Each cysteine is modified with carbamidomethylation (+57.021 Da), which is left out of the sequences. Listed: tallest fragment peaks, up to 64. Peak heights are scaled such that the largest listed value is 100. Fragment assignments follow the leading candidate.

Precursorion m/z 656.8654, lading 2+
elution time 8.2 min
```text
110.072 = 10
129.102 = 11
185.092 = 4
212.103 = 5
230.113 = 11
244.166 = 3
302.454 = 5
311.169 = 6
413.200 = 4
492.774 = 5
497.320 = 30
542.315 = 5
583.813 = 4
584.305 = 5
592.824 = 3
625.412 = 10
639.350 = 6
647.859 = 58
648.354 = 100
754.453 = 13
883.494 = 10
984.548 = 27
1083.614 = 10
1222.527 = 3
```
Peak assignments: 648.35 -> parent-NH3++, 647.86 -> parent-H2O++, 497.32 -> y4+, 984.55 -> y8+, 754.45 -> y6+, 129.10 -> y1-H2O+, 230.11 -> b2+, 883.49 -> y7+, 1083.61 -> y9+, 625.41 -> y5+, 311.17 -> b3-H2O+, 492.77 -> y8++, 542.32 -> y9++, 212.10 -> b2-H2O+, 583.81 -> b10++, 413.20 -> b4-NH3+, 592.82 -> y10++, 244.17 -> y2+
Proposed sequence: QTVTEEKPRPK
Probability correct: 99%
Alternative assignments: none
Modifications: none
Formula: C56H97N17O19
Calculated monoisotopic mass: 1311.7147 Da
Matched intensity: 90%
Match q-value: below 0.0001
Observed mass: 1311.716 Da
Order not fixed by the main ion series: P8-R9

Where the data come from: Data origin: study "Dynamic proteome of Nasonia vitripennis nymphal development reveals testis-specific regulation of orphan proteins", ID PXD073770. Species of origin: Nasonia vitripennis. The protease here was trypsin. Mass spectrometer: Q Exactive HF.